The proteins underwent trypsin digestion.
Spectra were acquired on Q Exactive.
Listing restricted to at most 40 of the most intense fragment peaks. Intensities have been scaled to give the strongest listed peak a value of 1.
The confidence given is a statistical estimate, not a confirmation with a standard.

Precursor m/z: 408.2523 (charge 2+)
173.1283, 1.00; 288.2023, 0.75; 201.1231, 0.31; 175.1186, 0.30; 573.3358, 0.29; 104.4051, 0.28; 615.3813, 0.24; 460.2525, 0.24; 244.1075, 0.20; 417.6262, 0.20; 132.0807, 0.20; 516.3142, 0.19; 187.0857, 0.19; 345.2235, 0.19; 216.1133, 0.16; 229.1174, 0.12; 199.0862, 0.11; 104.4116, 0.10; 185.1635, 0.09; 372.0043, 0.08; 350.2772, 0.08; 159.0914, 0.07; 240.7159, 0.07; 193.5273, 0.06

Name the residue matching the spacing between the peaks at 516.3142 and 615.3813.
The gap equals 99.0671 and corresponds to valine (V), which has a residue mass of 99.0684.

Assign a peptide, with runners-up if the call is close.
SLVLDLR
Posterior probability: 99%

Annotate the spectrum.
ion	m/z
y1	175.1186
y2	288.2023
y4	516.3142
y5	615.3813
b2	201.1231
a2	173.1283
internal-LD	229.1174

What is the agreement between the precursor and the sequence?
Compared with the calculated m/z (408.2529), the error amounts to -1.5 ppm.

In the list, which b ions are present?
b2.